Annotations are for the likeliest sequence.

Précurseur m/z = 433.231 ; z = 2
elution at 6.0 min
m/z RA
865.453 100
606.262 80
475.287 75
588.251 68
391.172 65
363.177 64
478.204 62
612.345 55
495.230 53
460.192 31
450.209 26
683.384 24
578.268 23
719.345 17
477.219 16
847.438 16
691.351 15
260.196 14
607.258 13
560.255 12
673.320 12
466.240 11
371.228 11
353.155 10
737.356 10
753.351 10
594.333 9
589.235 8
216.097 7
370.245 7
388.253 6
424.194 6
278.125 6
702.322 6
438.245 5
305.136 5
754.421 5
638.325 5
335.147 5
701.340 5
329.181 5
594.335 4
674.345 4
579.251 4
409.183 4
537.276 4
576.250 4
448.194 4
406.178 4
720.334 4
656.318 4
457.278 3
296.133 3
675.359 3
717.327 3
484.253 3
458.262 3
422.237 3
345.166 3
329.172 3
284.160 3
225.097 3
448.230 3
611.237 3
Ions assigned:
y2 +LK	260.196
y3 +Q	388.253
y4 +S	475.287
y5 +H	612.345
y6 +A	683.384
y7 +A	754.421
b4	391.172
b5 +S	478.204
b6 +Q	606.262
b7 +L	719.345
y3-18	370.245
y3-17	371.228
y4-18	457.278
y4-17	458.262
y5-18	594.335
b5-18	460.192
b6-18	588.251
b6-17	589.235
b7-18	701.340
b7-17	702.322
a4	363.177
a5	450.209
a6	578.268
a7	691.351
precursor	865.453
int SQ	216.097
int HS	225.097
int AHS-18	278.125
int AHS	296.133
int SQL	329.181
int HSQ-18	335.147
int HSQ	353.155
int AHSQ	424.194
int HSQL	466.240
Matches:
1. (-18.01)-EAAHSQLK (confidence 0.90)
Matched intensity: 79%; Cleavages seen: 7 of 7; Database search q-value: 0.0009; From protein: Amino acid permease (CCNA_01242, A0A0H3C7N3)

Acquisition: Sample organism: Caulobacter vibrioides NA1000. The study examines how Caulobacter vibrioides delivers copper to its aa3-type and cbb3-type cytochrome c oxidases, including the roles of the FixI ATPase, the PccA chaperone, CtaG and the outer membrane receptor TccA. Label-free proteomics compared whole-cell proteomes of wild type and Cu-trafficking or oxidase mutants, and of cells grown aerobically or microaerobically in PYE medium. Conditions of this sample: strain: NA1000; material: whole cells. Digestion enzyme: trypsin. The instrument used was timsTOF Pro.